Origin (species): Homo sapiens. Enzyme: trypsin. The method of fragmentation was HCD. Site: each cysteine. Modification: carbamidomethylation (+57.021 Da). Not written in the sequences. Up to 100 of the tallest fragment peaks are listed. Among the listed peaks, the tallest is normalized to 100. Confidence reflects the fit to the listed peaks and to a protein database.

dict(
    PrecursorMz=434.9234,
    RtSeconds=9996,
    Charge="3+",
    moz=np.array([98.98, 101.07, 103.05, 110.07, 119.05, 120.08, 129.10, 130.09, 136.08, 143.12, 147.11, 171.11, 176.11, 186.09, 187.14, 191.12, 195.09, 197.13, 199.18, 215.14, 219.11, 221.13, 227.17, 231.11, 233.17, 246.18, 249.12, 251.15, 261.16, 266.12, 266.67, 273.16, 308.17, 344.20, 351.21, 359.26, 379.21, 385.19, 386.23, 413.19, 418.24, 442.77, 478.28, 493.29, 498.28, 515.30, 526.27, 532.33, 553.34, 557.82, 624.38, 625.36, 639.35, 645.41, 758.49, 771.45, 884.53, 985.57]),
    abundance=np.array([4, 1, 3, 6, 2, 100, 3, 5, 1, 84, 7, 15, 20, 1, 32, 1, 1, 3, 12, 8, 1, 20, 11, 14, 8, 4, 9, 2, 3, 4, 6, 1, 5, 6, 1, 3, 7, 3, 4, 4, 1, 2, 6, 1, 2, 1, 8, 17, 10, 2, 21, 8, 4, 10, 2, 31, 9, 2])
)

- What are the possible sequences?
  GLFTLFAGHLVK
Match probability: 99%

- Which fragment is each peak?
  110.07	imm H
120.08	imm F
129.10	y1-H2O
130.09	y1-NH3
143.12	a2
147.11	y1
171.11	b2
187.14	TL-CO internal
191.12	FA-CO internal
195.09	GH internal
197.13	TL-H2O internal
215.14	TL internal
219.11	FA internal
221.13	FT-CO internal
231.11	FT-H2O internal
233.17	LF-CO internal
246.18	y2
249.12	FT internal
251.15	HL internal
261.16	LF internal
266.12	AGH internal
308.17	GHL internal
359.26	y3
379.21	AGHL internal
386.23	y7++
413.19	FAGH internal
442.77	y8++
493.29	y9++
553.34	y5
557.82	y10-H2O++
624.38	y6
771.45	y7
884.53	y8
985.57	y9